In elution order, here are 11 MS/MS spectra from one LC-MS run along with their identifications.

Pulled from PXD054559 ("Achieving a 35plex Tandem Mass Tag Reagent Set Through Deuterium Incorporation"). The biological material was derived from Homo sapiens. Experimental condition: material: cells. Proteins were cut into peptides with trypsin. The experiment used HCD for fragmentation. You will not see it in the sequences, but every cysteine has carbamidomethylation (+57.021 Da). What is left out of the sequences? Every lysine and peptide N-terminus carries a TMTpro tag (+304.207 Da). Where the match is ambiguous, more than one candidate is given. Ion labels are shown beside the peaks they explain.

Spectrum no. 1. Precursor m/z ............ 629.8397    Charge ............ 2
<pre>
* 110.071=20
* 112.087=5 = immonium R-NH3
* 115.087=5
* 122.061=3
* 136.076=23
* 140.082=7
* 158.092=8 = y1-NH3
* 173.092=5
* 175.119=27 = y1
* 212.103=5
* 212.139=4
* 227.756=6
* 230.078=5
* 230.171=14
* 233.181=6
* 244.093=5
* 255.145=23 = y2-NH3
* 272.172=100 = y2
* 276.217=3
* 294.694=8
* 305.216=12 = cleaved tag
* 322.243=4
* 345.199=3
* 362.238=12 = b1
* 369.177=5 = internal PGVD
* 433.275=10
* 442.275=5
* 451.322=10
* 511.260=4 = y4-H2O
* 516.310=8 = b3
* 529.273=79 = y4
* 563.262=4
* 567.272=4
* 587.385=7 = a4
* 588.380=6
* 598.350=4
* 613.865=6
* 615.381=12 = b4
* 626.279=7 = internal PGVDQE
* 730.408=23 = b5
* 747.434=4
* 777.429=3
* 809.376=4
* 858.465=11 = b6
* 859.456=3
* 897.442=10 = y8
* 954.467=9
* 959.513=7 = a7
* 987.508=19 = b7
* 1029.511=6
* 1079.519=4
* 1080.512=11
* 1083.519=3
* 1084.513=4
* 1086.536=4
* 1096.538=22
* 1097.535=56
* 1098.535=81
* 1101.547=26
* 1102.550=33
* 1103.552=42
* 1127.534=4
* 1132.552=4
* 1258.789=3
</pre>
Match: GPGVDQEPR
Estimated probability: 99%
Alternative assignments: none close

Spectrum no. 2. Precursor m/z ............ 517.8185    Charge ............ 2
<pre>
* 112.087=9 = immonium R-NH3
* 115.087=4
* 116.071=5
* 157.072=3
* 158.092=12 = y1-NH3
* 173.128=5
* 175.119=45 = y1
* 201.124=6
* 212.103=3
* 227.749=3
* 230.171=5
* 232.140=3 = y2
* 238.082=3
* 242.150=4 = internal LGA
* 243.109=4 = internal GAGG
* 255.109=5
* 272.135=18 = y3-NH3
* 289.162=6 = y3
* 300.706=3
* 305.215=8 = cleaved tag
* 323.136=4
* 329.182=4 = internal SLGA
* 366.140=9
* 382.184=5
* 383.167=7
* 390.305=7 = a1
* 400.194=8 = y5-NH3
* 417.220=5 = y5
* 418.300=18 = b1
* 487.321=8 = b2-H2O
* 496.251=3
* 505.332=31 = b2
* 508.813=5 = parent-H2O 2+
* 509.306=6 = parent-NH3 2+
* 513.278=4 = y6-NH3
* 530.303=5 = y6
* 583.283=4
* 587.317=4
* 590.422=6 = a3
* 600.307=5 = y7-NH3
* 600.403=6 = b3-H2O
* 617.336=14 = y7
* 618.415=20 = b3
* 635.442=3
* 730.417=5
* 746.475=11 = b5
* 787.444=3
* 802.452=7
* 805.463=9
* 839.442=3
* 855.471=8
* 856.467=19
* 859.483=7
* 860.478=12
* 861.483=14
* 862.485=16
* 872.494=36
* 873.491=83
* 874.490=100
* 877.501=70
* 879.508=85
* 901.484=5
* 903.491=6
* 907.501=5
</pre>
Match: LSLGAGGR
Estimated probability: 99%
Alternative assignments: none close

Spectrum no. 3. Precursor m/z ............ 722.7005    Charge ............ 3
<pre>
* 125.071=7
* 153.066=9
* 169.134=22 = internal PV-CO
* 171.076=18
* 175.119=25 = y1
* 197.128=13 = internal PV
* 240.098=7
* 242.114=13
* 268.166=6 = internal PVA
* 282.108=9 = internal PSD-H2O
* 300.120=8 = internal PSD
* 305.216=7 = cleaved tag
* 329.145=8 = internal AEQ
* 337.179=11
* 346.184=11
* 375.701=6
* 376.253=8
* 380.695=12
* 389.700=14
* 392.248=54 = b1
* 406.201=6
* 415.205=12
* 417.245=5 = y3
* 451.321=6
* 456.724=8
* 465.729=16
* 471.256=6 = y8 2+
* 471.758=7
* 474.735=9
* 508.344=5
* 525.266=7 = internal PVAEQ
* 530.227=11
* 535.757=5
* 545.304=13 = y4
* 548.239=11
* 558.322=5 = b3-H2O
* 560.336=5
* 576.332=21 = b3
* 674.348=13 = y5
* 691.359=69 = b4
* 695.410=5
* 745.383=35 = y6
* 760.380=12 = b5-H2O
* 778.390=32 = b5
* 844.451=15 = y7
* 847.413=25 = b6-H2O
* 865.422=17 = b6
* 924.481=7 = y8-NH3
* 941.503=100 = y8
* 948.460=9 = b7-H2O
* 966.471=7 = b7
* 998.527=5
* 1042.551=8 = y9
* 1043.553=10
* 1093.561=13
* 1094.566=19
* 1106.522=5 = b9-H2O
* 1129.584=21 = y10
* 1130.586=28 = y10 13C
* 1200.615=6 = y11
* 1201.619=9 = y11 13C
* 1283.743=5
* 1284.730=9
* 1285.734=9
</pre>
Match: SPSDSSTASTPVAEQIER
Estimated probability: 99%
Alternative assignments: none close

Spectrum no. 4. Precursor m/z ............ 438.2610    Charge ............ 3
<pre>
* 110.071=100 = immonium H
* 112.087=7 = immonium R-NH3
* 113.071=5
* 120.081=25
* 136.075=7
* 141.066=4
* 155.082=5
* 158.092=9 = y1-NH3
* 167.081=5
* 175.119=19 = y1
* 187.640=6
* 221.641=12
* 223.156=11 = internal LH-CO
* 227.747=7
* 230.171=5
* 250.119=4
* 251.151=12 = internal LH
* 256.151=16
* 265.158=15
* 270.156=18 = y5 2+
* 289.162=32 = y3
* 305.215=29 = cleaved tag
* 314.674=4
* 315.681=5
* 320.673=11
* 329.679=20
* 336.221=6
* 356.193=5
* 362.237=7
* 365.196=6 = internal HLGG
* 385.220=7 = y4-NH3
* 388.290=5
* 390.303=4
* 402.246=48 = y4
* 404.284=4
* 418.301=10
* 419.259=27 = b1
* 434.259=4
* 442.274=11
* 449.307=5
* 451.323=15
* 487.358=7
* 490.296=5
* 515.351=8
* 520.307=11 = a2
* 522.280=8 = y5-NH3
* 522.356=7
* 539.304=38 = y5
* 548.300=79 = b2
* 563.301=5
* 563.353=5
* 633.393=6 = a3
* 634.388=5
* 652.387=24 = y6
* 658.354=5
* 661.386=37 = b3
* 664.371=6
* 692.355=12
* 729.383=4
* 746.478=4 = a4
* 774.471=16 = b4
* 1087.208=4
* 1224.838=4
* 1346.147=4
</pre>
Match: NELLHLGGR
Estimated probability: 99%
Alternative assignments: none close

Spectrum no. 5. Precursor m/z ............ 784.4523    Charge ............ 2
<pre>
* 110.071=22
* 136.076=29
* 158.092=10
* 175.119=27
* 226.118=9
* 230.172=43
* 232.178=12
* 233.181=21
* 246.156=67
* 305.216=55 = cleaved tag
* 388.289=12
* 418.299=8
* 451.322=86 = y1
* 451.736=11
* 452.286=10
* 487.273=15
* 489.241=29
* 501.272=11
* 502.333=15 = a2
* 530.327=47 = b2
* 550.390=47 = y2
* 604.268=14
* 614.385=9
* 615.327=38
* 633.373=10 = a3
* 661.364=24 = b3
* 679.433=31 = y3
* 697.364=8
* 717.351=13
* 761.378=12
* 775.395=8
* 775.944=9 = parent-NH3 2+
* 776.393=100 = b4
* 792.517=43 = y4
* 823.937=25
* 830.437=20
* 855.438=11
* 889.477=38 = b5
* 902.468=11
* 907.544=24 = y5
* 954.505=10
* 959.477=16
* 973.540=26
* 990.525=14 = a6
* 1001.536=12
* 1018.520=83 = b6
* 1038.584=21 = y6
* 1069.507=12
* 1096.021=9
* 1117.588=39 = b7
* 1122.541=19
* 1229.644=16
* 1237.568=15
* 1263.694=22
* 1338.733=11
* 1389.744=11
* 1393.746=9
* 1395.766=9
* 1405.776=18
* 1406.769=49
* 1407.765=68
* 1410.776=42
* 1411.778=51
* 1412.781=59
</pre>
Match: PQMDLEVK
Estimated probability: 90%
Alternative assignments: none close

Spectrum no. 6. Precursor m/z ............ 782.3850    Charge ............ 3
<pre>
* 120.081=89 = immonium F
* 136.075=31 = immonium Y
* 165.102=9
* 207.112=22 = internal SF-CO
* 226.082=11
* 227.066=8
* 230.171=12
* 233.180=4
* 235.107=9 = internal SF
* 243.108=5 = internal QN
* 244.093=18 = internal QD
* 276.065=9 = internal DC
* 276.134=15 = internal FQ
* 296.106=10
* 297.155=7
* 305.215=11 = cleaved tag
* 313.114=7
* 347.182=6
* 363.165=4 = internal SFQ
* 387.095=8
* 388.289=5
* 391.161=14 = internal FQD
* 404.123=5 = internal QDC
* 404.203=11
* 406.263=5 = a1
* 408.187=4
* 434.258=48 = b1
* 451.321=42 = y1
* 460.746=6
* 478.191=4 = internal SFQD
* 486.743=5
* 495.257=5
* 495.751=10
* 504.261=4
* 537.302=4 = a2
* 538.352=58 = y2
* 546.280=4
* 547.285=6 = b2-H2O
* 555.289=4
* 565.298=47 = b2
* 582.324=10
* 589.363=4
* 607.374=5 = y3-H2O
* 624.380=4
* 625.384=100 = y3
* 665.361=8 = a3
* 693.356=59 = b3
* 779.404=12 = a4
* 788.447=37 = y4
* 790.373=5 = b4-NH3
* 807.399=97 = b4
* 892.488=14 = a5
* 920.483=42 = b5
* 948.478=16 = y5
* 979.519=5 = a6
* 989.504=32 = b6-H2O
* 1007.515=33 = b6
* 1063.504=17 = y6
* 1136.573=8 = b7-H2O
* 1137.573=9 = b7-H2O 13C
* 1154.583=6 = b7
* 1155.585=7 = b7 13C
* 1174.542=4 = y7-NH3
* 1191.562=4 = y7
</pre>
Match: EMQNLSFQDCYSSK
Estimated probability: 99%
Alternative assignments: none close

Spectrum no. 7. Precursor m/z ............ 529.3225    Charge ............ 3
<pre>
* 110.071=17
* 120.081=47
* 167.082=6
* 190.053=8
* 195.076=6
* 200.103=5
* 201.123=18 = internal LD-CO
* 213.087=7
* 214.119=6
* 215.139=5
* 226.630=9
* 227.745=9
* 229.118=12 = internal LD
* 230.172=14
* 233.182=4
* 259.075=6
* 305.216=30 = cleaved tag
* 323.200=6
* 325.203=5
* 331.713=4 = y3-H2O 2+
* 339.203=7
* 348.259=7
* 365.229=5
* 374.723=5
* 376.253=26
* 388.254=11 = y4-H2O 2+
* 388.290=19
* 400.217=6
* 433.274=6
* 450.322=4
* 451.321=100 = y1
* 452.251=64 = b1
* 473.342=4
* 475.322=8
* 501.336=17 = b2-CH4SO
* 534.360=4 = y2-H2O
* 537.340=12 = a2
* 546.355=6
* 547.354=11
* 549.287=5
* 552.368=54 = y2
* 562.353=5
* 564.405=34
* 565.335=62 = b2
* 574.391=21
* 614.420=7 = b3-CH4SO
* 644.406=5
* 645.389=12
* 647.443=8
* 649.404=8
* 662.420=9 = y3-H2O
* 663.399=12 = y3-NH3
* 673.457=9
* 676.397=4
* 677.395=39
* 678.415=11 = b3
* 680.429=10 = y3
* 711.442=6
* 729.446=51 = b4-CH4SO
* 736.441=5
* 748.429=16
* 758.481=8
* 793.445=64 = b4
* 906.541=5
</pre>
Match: M[Oxidation]LLDLQTK
Estimated probability: 99%
Alternative assignments: none close

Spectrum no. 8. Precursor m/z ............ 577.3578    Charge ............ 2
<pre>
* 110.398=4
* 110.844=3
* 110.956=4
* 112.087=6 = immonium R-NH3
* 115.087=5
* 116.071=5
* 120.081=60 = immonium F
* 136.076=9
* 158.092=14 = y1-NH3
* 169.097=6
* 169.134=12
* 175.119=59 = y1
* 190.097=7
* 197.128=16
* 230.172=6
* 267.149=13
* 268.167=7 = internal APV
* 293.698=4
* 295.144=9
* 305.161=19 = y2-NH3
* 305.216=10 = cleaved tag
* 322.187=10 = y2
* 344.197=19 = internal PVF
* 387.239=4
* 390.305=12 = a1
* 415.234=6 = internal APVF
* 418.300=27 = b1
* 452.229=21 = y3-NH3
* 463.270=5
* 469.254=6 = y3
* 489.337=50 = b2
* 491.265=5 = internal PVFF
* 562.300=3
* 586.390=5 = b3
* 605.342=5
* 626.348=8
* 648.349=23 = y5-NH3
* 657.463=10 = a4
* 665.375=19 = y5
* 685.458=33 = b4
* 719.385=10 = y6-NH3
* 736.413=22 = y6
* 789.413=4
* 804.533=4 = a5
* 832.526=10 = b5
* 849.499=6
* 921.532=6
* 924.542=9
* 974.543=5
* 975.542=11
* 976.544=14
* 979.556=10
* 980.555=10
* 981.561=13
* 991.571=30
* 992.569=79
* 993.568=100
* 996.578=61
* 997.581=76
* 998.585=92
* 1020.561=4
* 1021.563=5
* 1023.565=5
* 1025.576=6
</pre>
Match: IAPVFFR
Estimated probability: 99%
Alternative assignments: none close

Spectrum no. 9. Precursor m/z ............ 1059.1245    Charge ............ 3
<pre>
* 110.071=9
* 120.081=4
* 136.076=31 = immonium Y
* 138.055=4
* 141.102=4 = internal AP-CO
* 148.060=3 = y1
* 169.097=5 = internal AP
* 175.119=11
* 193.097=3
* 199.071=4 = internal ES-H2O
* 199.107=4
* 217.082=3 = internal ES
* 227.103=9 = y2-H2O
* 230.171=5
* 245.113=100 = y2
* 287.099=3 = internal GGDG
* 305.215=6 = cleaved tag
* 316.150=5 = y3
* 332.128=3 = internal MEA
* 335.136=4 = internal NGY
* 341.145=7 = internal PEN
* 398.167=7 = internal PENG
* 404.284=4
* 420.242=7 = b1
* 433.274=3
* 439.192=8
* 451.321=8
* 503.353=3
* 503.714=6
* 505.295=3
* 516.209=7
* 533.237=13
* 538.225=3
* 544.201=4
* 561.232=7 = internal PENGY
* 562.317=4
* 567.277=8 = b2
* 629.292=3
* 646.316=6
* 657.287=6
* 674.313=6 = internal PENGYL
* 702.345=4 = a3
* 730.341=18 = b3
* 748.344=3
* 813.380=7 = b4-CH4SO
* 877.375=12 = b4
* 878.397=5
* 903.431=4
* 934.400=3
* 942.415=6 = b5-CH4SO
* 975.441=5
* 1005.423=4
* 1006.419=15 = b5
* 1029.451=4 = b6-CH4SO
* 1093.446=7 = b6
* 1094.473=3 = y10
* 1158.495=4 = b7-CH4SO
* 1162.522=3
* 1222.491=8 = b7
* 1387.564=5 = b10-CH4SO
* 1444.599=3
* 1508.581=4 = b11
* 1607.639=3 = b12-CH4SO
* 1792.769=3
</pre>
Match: DM[Oxidation]YM[Oxidation]ESEGGDGYLAPENGYLMEAAPE
Estimated probability: 90%
Alternative assignments: none close

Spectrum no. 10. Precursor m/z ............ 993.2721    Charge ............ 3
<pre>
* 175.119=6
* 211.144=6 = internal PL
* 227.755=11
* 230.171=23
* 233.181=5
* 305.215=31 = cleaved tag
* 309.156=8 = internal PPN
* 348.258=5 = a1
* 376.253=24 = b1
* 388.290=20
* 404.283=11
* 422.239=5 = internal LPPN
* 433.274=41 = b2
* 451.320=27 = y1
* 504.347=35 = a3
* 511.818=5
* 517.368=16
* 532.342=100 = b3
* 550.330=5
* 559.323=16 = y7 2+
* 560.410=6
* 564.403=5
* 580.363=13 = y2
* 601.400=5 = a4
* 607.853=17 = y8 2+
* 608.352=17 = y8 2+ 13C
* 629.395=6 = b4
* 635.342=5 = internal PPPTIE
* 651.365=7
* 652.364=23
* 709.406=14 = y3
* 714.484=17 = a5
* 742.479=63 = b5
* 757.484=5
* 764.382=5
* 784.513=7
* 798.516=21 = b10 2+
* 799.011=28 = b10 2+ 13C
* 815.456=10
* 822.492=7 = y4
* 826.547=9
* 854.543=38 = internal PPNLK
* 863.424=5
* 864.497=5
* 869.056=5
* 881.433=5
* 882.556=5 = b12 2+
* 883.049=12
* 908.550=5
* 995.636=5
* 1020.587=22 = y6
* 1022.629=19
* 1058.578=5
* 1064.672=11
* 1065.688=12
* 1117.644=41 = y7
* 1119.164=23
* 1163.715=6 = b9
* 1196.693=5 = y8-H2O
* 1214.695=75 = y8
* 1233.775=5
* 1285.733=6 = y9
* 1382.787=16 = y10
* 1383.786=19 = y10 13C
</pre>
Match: AGVPLPPNLKPAPPPTIEEK
Estimated probability: 99%
Alternative assignments: none close

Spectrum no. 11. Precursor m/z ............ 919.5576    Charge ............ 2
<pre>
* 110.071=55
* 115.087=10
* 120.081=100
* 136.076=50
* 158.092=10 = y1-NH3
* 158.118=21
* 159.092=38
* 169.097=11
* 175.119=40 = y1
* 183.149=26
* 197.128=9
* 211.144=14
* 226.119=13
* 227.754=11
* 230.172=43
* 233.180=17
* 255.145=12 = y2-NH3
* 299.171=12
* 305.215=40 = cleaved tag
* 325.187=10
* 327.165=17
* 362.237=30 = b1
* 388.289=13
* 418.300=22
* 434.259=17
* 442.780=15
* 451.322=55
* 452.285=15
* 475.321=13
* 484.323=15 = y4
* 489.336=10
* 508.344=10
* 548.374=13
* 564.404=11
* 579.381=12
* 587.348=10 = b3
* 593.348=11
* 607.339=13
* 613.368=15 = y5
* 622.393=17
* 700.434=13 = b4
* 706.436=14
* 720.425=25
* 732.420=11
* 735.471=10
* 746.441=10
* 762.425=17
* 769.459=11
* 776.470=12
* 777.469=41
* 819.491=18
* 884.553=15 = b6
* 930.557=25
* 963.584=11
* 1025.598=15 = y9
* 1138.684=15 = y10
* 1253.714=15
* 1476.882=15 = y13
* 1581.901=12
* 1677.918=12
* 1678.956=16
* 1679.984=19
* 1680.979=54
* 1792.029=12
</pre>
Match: GPQLLALVEEVLPR
Estimated probability: 99%
Alternative assignments: none close